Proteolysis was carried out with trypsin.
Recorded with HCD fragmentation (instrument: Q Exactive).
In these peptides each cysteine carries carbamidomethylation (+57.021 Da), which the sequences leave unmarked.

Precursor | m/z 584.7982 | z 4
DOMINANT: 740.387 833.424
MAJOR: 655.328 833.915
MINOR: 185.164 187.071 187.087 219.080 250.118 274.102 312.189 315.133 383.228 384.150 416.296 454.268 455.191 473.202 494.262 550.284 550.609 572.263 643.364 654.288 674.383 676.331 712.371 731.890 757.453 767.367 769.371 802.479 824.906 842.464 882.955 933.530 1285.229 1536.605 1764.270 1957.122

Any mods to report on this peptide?
Negative.

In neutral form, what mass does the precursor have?
M = (m/z − 1.00728) × 4 = 2335.164 Da.

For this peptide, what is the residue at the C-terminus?
Lysine (K).

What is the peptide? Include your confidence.
SADAAGVVWGLFNDMKEELRK (confidence 0.99)

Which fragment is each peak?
{"187.071": "int. AD", "274.102": "b3+", "416.296": "y3+", "455.191": "b6-H2O+", "473.202": "b6+", "572.263": "b7+", "655.328": "y10++", "674.383": "y5+", "740.387": "y12++", "802.479": "y6+", "824.906": "y13-NH3++", "833.424": "y13++", "882.955": "y14++", "933.530": "y7+"}

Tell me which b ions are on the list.
b3, b6 and b7.

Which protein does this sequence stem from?
Uncharacterized protein (NEMVEDRAFT_v1g248894, A8DVA3), residues 40 to 60.

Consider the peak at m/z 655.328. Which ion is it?
Assignment for m/z 655.328: y10++, i.e. the last 10 residues (FNDMKEELRK), charge 2+.

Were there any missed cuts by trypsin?
n = 2; after K16 and R20.